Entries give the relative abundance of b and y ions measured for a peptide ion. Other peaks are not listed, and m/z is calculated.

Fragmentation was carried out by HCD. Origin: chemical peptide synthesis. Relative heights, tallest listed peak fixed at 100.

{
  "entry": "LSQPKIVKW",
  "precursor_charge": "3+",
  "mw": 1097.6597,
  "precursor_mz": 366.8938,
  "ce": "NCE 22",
  "mz": [201.123, 205.097, 333.192, 385.750, 432.261, 449.779, 493.295, 545.345, 554.330, 770.492],
  "intensity": [2, 8, 3, 12, 2, 3, 100, 2, 2, 24],
  "label": ["b2", "y1", "y2", "y6++", "y3", "y7++", "y8++", "y4", "b5", "y6"]
}

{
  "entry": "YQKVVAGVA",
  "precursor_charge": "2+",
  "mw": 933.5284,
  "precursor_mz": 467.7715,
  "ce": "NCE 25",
  "mz": [189.123, 246.145, 292.129, 317.182, 373.713, 416.250, 420.224, 423.248, 519.293, 618.361, 643.414, 689.398, 746.420, 771.472, 845.488],
  "intensity": [12, 3, 20, 5, 21, 1, 2, 24, 6, 12, 32, 12, 100, 7, 19],
  "label": ["y2", "y3", "b2", "y4", "b7++", "y5", "b3", "b8++", "b4", "b5", "y7", "b6", "b7", "y8", "b8"]
}

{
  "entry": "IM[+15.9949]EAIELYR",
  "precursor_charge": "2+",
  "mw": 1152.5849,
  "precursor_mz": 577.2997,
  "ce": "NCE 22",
  "mz": [261.127, 338.182, 390.169, 451.266, 461.206, 520.758, 574.291, 580.309, 693.393, 764.430, 893.473, 1040.508],
  "intensity": [92, 15, 31, 15, 31, 77, 15, 46, 31, 31, 100, 15],
  "label": ["b2", "y2", "b3", "y3", "b4", "y8++", "b5", "y4", "y5", "y6", "y7", "y8"]
}

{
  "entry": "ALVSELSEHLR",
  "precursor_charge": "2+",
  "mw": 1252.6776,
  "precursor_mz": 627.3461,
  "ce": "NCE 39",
  "mz": [175.119, 185.128, 284.197, 288.203, 321.172, 371.229, 377.714, 425.262, 442.235, 485.751, 500.271, 535.285, 554.305, 641.337, 754.421, 883.463, 970.495, 1069.564],
  "intensity": [27, 81, 8, 11, 2, 3, 5, 29, 1, 7, 1, 2, 11, 53, 51, 25, 100, 34],
  "label": ["y1", "b2", "b3", "y2", "y5++", "b4", "y6++", "y3", "y7++", "y8++", "b5", "y9++", "y4", "y5", "y6", "y7", "y8", "y9"]
}

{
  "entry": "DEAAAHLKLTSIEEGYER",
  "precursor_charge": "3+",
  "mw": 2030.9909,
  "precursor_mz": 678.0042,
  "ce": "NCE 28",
  "mz": [175.119, 245.077, 304.162, 316.114, 387.151, 458.188, 467.225, 475.259, 524.246, 525.783, 569.299, 595.247, 653.289, 662.841, 690.362, 708.331, 719.383, 782.332, 787.912, 823.431, 836.426, 858.949, 894.468, 895.416, 949.510, 982.448, 1083.495, 1196.579, 1324.674],
  "intensity": [12, 67, 4, 33, 18, 3, 3, 4, 40, 6, 4, 12, 54, 6, 12, 13, 11, 100, 32, 37, 14, 26, 49, 42, 5, 38, 25, 14, 4],
  "label": ["y1", "b2", "y2", "b3", "b4", "b5", "y3", "b9++", "y4", "b10++", "b11++", "b6", "y5", "y11++", "b13++", "b7", "y12++", "y6", "y13++", "y14++", "b8", "y15++", "y16++", "y7", "b9", "y8", "y9", "y10", "y11"]
}

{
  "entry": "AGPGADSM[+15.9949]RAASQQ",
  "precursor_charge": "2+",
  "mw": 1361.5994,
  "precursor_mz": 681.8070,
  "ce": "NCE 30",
  "mz": [129.066, 147.076, 226.119, 275.135, 283.140, 354.177, 362.167, 469.204, 501.227, 544.743, 608.772, 617.778, 646.288, 660.342, 807.378, 894.410, 930.410, 1001.447, 1009.437, 1080.474, 1088.479, 1137.495, 1216.537],
  "intensity": [2, 27, 6, 7, 12, 17, 13, 5, 4, 14, 16, 100, 17, 6, 4, 15, 7, 16, 24, 8, 12, 13, 9],
  "label": ["b2", "y1", "b3", "y2", "b4", "b5", "y3", "b6", "b11++", "b12++", "b13++", "y12++", "y13++", "y6", "y7", "y8", "b10", "b11", "y9", "y10", "b12", "y11", "b13"]
}

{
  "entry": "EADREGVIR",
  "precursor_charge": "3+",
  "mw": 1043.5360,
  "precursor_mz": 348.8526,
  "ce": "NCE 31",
  "mz": [175.119, 288.203, 365.222, 387.271, 422.735, 444.293, 458.254, 573.336],
  "intensity": [73, 100, 28, 22, 50, 29, 31, 11],
  "label": ["y1", "y2", "y6++", "y3", "y7++", "y4", "y8++", "y5"]
}